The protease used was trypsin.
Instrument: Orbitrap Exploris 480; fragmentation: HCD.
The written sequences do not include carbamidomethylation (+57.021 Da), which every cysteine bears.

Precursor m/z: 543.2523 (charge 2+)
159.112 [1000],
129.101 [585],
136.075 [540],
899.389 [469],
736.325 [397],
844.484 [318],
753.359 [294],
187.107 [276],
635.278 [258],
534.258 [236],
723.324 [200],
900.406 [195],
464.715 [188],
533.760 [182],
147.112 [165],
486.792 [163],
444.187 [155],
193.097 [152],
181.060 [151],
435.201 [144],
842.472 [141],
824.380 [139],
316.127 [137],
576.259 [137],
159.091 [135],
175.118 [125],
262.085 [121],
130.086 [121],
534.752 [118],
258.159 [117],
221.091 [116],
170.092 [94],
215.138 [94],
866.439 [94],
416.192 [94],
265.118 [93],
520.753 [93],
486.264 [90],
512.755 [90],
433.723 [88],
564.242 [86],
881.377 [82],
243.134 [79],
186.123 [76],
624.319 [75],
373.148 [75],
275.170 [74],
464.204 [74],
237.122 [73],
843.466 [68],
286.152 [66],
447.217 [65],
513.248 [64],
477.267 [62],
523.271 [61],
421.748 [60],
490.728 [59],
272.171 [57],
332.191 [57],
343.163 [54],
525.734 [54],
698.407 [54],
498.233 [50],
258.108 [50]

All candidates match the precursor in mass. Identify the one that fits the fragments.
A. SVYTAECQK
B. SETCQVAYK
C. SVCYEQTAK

Option A, SVYTAECQK. b and y ions matched to peaks: 8 for A, 1 for B and 3 for C.

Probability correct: 99%
Assignments:
129.101 → y1-H2O+
130.086 → y1-NH3+
136.075 → imm Y
147.112 → y1+
159.112 → a2+
187.107 → b2+
275.170 → y2+
435.201 → y3+
490.728 → y8-H2O++
564.242 → y4+
635.278 → y5+
736.325 → y6+
881.377 → y7-H2O+
899.389 → y7+